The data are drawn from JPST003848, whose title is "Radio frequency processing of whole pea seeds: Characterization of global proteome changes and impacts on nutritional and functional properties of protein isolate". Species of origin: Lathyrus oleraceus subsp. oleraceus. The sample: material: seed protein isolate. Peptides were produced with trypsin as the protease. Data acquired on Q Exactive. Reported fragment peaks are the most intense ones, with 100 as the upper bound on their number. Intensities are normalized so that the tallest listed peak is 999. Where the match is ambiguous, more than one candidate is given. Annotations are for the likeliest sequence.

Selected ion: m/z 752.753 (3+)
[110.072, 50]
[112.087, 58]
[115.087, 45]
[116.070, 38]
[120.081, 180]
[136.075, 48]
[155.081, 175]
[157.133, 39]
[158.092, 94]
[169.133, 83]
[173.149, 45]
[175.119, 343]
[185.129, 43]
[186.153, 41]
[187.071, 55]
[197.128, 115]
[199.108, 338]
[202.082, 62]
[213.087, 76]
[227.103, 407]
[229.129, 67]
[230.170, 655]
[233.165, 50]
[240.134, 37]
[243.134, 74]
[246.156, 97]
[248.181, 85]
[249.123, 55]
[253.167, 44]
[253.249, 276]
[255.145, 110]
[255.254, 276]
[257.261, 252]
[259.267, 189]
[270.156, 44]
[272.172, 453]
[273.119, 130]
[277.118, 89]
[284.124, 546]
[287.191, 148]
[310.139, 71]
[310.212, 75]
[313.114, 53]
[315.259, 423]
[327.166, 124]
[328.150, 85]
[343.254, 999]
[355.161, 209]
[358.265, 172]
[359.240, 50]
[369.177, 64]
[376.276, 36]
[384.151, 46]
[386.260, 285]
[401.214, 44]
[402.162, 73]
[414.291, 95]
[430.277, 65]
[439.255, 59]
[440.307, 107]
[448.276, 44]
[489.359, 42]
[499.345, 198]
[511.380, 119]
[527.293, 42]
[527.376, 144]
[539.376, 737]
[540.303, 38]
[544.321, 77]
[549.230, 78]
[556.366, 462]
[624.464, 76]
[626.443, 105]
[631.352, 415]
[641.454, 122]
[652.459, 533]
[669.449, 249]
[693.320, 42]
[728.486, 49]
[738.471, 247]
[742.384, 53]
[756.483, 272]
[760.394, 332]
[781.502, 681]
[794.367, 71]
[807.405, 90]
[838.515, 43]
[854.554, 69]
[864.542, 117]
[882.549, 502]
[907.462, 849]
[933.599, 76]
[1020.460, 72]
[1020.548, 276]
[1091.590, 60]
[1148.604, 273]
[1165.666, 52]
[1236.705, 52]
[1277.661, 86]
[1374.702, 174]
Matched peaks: no ion series assigned
Rank 1: unassigned
Precursor neutral mass: 2255.237 Da